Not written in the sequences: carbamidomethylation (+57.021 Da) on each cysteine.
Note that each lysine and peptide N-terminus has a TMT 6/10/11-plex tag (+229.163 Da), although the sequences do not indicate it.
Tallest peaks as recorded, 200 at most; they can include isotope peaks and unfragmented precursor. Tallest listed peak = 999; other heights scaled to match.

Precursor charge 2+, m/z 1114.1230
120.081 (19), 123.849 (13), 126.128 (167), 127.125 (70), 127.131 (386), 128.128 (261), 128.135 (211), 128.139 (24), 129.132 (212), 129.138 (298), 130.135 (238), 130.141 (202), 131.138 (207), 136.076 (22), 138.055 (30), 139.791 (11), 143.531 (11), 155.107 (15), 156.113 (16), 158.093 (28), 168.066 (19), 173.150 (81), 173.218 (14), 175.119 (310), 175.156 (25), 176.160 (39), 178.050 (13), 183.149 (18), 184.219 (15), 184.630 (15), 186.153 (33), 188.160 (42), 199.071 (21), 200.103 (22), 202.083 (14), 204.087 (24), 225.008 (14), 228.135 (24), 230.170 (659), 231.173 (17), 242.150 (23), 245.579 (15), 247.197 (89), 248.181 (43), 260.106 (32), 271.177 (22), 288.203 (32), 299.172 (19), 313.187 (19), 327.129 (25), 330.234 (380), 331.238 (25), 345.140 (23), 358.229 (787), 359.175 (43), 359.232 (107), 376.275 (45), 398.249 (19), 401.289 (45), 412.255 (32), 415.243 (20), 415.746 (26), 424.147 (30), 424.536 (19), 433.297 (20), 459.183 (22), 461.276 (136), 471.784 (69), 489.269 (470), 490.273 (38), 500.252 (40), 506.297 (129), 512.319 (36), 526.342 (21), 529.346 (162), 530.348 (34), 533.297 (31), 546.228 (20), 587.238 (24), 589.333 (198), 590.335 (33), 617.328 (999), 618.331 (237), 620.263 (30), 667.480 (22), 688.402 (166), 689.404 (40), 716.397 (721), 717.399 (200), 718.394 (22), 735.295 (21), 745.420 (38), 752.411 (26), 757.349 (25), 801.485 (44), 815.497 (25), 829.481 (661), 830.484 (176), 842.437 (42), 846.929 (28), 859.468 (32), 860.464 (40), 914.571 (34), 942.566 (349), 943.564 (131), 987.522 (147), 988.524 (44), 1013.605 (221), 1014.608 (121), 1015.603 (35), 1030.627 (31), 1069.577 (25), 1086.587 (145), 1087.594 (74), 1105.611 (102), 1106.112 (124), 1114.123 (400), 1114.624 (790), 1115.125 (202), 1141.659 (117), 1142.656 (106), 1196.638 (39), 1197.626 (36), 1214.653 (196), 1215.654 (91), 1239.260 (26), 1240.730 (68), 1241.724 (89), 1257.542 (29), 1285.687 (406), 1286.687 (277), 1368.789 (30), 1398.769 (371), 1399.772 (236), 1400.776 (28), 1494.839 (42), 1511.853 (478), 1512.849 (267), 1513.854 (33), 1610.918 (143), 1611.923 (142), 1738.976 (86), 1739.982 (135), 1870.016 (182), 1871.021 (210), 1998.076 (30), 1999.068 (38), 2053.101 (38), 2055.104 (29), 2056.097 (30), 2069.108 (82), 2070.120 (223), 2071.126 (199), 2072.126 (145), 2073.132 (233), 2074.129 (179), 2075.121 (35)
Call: QMQVLLAQVQNSEQLLR [99%]
Chemical formula: C93[13C]4H168N27[15N]O29S
Precursor error: -1.9 ppm
Intensity explained: 85%
Taxon: Homo sapiens
Measured neutral mass: 2226.231 Da
Explained peaks:
126.128,reporter
127.125,reporter
127.131,reporter
128.128,reporter
128.135,reporter
128.139,reporter
129.132,reporter
129.138,reporter
130.135,reporter
130.141,reporter
131.138,reporter
158.093,y1-NH3
175.119,y1
200.103,internal-AQ
202.083,internal-NS
228.135,internal-QV
230.170,intact tag
231.173,intact tag iso1
242.150,internal-QL
260.106,internal-MQ
271.177,y2-NH3
288.203,y2
299.172,internal-AQV
313.187,internal-LAQ
327.129,internal-SEQ-H2O
330.234,a1
331.238,a1 iso1
345.140,internal-SEQ
358.229,b1
359.175,internal-MQV
359.232,b1 iso1
401.289,y3
412.255,internal-LAQV
459.183,internal-QNSE
461.276,a2
489.269,b2
490.273,b2 iso1
512.319,y4-NH3
529.346,y4
530.348,y4 iso1
589.333,a3
590.335,a3 iso1
617.328,b3
618.331,b3 iso1
688.402,a4
689.404,a4 iso1
716.397,b4
717.399,b4 iso1
745.420,y6
801.485,a5
829.481,b5
830.484,b5 iso1
842.437,y7-NH3
859.468,y7
914.571,a6
942.566,b6
943.564,b6 iso1
987.522,y8
988.524,y8 iso1
1013.605,b7
1014.608,b7 iso1
1015.603,b7 iso2
1086.587,y9
1087.594,y9 iso1
1105.611,parent-NH3²⁺
1106.112,parent-NH3²⁺ iso1
1114.123,parent²⁺
1114.624,parent²⁺ iso1
1115.125,parent²⁺ iso2
1141.659,b8
1142.656,b8 iso1
1196.638,y10-H2O
1197.626,y10-NH3
1214.653,y10
1215.654,y10 iso1
1240.730,b9
1241.724,b9 iso1
1285.687,y11
1286.687,y11 iso1
1368.789,b10
1398.769,y12
1399.772,y12 iso1
1400.776,y12 iso2
1494.839,y13-NH3
1511.853,y13
1512.849,y13 iso1
1513.854,y13 iso2
1610.918,y14
1611.923,y14 iso1
1738.976,y15
1739.982,y15 iso1
1870.016,y16
1871.021,y16 iso1

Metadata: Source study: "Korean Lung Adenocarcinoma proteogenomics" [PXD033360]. The sample was taken from Homo sapiens. Conditions of this sample: material: lung tissue; clinical group: never-smoker lung adenocarcinoma without EGFR or ALK alteration; extract: tryptic peptides, high-pH reversed-phase fraction, global proteome; fraction: 14. The protease here was trypsin. Acquired on Q Exactive with HCD.